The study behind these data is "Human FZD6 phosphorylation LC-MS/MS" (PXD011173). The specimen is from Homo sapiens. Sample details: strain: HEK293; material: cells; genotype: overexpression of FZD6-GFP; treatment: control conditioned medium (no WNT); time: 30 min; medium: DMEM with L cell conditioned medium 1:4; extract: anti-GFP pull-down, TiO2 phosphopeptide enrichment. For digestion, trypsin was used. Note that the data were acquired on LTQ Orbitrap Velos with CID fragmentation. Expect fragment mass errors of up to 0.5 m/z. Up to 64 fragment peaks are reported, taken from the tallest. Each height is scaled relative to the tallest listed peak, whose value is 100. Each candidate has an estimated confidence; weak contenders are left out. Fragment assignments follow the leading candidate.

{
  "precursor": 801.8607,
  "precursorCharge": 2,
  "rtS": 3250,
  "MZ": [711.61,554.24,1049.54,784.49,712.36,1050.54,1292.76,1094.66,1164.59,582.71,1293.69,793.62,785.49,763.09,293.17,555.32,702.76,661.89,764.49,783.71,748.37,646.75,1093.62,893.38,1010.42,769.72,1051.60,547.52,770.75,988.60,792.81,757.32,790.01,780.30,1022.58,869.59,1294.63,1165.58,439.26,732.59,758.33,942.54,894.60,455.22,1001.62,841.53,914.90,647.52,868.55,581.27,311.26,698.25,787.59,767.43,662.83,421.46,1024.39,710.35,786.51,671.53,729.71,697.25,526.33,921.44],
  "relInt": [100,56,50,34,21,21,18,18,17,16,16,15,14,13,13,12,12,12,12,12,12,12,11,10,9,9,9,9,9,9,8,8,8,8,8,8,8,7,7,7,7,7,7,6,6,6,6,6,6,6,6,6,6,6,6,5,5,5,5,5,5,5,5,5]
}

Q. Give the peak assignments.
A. [(311.26, "y2"), (439.26, "y3"), (581.27, "y5"), (710.35, "y6"), (1049.54, "y9"), (455.22, "b4"), (554.24, "b5"), (764.49, "b7"), (893.38, "b8"), (1022.58, "b9"), (1093.62, "b10"), (547.52, "b10²⁺"), (1164.59, "b11"), (1292.76, "b12"), (711.61, "b13²⁺"), (293.17, "y2-H2O"), (526.33, "a5"), (792.81, "parent-H2O²⁺"), (555.32, "b5 M+1"), (1050.54, "y9 M+1"), (1165.58, "b11 M+1"), (1293.69, "b12 M+1")]

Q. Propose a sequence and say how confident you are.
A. DHAMVPLEEAAQEY
How sure: 0.99

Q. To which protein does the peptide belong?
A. E3 ubiquitin-protein ligase TRIM21 (TRIM21, P19474), residues 122 to 135.

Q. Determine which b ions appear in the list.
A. b4, b5, b7, b8, b9, b10, b11, b12 and b13.

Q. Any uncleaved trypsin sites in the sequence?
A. No missed cleavages.